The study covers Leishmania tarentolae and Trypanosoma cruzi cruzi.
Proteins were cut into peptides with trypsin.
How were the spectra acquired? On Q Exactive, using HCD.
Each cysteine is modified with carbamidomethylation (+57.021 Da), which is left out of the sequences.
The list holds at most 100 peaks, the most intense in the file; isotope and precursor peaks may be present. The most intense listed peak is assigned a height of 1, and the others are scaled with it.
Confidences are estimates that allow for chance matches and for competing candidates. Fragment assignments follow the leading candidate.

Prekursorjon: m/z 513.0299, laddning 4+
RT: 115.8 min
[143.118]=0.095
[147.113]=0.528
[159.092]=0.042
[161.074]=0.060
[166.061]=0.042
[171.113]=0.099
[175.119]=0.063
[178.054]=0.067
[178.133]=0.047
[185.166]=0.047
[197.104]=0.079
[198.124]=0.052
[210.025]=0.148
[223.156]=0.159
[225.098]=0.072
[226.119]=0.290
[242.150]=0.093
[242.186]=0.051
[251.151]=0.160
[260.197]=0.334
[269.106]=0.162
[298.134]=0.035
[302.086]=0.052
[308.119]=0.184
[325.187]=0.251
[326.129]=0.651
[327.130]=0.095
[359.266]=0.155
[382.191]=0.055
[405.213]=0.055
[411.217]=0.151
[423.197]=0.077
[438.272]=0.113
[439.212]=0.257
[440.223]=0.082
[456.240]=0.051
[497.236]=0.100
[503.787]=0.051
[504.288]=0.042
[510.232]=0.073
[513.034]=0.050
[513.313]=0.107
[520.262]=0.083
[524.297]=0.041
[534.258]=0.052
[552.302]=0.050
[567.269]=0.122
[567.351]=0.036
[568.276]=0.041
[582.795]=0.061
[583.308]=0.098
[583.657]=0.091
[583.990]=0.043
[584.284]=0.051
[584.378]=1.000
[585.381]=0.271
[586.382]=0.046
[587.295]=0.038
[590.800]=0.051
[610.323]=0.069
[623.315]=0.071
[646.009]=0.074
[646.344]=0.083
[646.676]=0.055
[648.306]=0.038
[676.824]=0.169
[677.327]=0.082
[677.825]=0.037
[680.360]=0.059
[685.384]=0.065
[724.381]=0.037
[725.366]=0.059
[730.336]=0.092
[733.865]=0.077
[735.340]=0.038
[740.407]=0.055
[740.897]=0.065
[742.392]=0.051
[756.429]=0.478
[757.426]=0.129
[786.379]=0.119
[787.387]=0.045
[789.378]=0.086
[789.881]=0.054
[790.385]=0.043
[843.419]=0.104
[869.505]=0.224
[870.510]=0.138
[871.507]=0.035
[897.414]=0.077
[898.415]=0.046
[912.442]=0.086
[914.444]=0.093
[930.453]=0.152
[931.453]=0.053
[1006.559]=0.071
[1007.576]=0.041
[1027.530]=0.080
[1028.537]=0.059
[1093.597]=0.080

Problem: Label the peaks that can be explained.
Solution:
ion	m/z
y1	147.11
y2	260.20
y3	359.27
y5	584.38
y7	756.43
y8	869.51
y9	1006.56
y9 2+	503.79
y10	1093.60
y12 2+	685.38
y17 3+	646.01
b2	171.11
b4	439.21
b5	552.30
b6	680.36
b7	843.42
b10 2+	590.80
y2-H2O	242.19
y5-NH3	567.35
y13-H2O 2+	740.41
y13-NH3 2+	740.90
a2	143.12
a4	411.22
PQV internal	325.19
GMH internal	326.13
MHI internal	382.19
IQY internal	405.21
HLGD internal	423.20
PQVL internal	438.27
GMH internal isotope	327.13
y9 2+ isotope	504.29
y5 isotope	585.38
y5 2nd isotope	586.38
y17 3+ isotope	646.34
y17 3+ 2nd isotope	646.68
y7 isotope	757.43
y8 isotope	870.51
y8 2nd isotope	871.51

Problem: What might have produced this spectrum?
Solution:
* LGMHIQYLSHLGDPQVLK	secure, 99%

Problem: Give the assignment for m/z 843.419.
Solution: Assignment for m/z 843.419: b7, i.e. the first 7 residues (LGMHIQY), charge 1+.

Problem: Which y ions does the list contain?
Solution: y1, y2, y3, y5, y7, y8, y9, y10, y12 and y17.

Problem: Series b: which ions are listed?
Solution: b2, b4, b5, b6, b7 and b10.